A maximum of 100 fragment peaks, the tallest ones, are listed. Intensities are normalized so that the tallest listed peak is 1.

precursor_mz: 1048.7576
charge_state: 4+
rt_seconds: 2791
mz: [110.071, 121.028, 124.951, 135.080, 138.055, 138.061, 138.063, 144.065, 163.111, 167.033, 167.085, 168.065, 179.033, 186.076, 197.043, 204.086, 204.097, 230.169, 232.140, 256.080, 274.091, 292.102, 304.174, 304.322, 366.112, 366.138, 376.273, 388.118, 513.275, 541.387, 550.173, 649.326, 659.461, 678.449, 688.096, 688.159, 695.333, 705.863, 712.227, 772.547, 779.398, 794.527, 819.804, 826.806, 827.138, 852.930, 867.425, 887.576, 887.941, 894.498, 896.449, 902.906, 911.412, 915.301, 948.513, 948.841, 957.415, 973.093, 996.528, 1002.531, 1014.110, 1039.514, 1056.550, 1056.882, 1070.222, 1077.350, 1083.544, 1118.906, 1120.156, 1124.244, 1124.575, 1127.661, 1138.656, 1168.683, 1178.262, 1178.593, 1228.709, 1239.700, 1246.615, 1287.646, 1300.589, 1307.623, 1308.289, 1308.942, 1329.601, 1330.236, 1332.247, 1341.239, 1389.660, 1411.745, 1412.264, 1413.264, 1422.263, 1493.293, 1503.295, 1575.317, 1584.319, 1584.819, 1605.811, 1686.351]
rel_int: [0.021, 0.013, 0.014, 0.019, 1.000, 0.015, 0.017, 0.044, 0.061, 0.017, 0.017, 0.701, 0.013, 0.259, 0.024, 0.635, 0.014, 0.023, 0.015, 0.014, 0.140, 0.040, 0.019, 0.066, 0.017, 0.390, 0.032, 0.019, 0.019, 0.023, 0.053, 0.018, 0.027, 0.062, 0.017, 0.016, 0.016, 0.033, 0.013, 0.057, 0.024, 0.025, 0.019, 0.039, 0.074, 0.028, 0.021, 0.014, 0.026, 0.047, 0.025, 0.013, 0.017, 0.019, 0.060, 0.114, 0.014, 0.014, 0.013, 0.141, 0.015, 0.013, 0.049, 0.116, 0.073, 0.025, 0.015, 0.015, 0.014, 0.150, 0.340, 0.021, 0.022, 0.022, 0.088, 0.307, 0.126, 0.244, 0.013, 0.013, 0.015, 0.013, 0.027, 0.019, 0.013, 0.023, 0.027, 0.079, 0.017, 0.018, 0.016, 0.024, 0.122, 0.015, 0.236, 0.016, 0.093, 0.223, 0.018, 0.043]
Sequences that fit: {"(+229.16)-VVLHPNYSQVDIGLIK(+229.16), glycosylated (about 1939 Da of glycan, composition uncertain)": "fairly high, 90%"}
Precursor neutral mass: 4191.001 Da
Identified fragments: immonium H = 110.071; ox HexNAc fragment = 138.055; ox HexNAc fragment = 144.065; ox HexNAc-2H2O = 168.065; ox HexNAc-H2O = 186.076; ox HexNAc = 204.086; tag ion = 230.169; ox NeuAc-H2O = 274.091; ox NeuAc = 292.102; ox HexHexNAc = 366.138; y1 = 376.273; b3 = 541.387; y4 = 659.461; b4 = 678.449; y5 = 772.547; y6 = 887.576; Y1^2+ = 1228.709; Y2^2+ = 1330.236

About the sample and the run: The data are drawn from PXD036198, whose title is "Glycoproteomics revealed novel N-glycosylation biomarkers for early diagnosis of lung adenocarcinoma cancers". Species sampled: Homo sapiens. The study asked whether plasma protein N-glycosylation sites can serve as biomarkers for early diagnosis of lung adenocarcinoma. Plasma from stage I lung adenocarcinoma patients and healthy controls was TMT-labelled, enriched for N-glycopeptides and analysed by LC-MS/MS. Only a few fraction runs of one multiplexed set are deposited here. The sample: material: blood plasma; extract: HILIC-enriched N-glycopeptides, deglycosylated with PNGase F; mixed groups: stage I lung adenocarcinoma and healthy controls. Proteins were proteolysed with trypsin. The instrument was Q Exactive HF, and the fragmentation method was HCD.